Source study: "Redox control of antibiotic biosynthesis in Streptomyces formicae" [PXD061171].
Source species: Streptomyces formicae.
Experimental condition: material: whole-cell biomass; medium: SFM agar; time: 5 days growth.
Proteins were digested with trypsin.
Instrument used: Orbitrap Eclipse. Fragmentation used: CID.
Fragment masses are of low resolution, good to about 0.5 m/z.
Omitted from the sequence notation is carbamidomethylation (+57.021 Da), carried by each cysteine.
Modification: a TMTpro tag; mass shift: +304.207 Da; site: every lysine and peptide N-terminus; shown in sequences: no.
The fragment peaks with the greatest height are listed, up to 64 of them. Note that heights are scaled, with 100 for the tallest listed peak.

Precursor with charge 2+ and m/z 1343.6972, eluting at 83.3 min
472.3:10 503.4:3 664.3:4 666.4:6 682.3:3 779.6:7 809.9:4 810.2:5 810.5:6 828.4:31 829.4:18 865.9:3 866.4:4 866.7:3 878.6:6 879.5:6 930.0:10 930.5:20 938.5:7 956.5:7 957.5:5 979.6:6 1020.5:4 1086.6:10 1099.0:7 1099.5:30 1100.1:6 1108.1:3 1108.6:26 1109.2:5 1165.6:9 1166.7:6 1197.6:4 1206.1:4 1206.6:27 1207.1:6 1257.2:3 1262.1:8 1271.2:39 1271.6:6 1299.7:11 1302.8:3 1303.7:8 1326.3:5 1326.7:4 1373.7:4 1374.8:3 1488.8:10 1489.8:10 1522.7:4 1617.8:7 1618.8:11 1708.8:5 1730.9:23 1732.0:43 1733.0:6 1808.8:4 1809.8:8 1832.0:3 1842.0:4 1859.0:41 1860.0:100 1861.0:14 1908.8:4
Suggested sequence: VVYLVTGEHADEIQPTGTPVEGA, probability 0.99
Molecular formula: C113[13C]7H189N27[15N]2O40; Calculated mass: 2685.3822 Da; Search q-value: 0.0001; From protein: Phosphate-specific transport system accessory protein PhoU (KY5_3738, A0A291QB74); Protein positions: 204-226; Taxon: Streptomyces formicae; Neutral mass: 2685.380 Da; Order not fixed by the main ion series: V1-V2, G7-E8, P15-T18, P19-V20, G22-A23
Annotated peaks:
mz,ion
472.3,y5
828.4,y9
956.5,y10
1808.8,y18
503.4,b2
666.4,b3
779.6,b4
878.6,b5
979.6,b6
1165.6,b8
1302.8,b9
1373.7,b10
1488.8,b11
1617.8,b12
1730.9,b13
1859.0,b14
930.5,b14²⁺
1206.6,b20²⁺
1271.2,b21²⁺
938.5,y10-H2O
1842.0,b14-NH3
829.4,y9 isotope
957.5,y10 isotope
1166.7,b8 isotope
1374.8,b10 isotope
1489.8,b11 isotope